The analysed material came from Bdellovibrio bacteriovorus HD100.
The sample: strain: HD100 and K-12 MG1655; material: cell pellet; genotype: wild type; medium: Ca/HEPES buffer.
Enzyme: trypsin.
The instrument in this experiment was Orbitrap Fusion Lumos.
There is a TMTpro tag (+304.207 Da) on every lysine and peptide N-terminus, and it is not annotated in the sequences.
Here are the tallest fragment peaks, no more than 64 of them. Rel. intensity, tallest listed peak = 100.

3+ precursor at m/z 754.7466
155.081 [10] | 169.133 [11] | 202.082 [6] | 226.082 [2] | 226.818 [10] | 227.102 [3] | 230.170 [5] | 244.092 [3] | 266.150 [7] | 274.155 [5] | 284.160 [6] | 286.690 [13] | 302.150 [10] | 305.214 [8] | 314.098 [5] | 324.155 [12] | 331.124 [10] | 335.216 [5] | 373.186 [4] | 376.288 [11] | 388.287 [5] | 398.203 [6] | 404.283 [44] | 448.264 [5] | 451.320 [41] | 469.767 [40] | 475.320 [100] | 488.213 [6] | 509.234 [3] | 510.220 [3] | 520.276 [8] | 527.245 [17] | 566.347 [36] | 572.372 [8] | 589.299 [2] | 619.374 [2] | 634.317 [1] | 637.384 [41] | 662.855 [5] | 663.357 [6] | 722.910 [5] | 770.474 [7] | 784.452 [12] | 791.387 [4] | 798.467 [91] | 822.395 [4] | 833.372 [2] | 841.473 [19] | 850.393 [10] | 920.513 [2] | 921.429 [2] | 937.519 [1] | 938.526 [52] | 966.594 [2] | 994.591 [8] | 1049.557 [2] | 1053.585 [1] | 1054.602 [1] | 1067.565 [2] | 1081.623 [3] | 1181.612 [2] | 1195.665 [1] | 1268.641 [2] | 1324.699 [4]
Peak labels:
ion	m/z
y1 +K	451.320
y2 +D	566.347
y3 +A	637.384
y4 +F	784.452
y5 +G	841.473
y6 +P	938.526
y6++	469.767
y7 +E	1067.565
y8 +N	1181.612
y9 +S	1268.641
b1 +V	404.283
b2 +A	475.320
b3 +P	572.372
b5 +PE	798.467
b7 +PV	994.591
b8 +S	1081.623
b9 +N	1195.665
b10 +E	1324.699
y3-H2O	619.374
y6-H2O	920.513
y7-H2O	1049.557
a1	376.288
a5	770.474
a7	966.594
internal PG	155.081
internal SN	202.082
internal NE-H2O	226.082
internal PE	227.102
internal NE	244.092
internal APP	266.150
internal PVS	284.160
internal PGF	302.150
internal PPE	324.155
internal SNE	331.124
internal PGFA	373.186
internal PVSN	398.203
internal PGFAD	488.213
internal PPEPV	520.276
internal PVSNE	527.245
intact tag	305.214
Sequence: VAPPEPVSNEPGFADK
Confidence: very strong
Modified residues: only the fixed ones; Formula: C90[13C]14H162N20[15N]4O31; Calculated mass: 2261.2189 Da; Precursor mass error: -0.4 ppm; Share of listed intensity explained: 85%; Backbone bonds with an ion: 13 of 15; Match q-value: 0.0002; Species: Bdellovibrio bacteriovorus; Measured neutral mass: 2261.218 Da